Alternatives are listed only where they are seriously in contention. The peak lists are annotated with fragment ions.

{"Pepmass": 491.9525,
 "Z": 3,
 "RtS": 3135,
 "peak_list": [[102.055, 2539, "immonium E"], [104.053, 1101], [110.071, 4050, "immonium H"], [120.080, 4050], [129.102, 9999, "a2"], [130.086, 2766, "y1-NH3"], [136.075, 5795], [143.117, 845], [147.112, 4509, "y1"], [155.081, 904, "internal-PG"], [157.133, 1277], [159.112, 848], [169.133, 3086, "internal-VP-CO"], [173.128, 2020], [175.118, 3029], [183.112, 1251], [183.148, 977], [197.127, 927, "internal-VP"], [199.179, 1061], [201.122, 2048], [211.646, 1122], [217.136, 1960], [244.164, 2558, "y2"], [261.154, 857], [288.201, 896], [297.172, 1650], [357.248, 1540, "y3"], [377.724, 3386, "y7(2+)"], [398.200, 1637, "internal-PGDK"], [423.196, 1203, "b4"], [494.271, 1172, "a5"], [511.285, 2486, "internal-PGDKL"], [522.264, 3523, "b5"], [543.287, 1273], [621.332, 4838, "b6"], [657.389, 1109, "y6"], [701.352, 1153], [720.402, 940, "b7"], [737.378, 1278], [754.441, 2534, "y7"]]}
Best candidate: GVEHVVVPGDKLPK
ID confidence: high
Monoisotopic mass: 1472.8351 Da
Precursor error: +0.4 ppm
From protein: proteasome endopeptidase complex (psmb12, A0A671XE38)
Location: 232-245
Species: Sparus aurata
Order not fixed by the main ion series: G1-H4, G9-K11

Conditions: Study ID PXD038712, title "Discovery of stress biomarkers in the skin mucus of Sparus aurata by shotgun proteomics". Sample: Sparus aurata. Sample conditions: material: skin mucus; treatment: hypoxia. The protein sample was treated with trypsin for digestion. Acquisition was done on Q Exactive.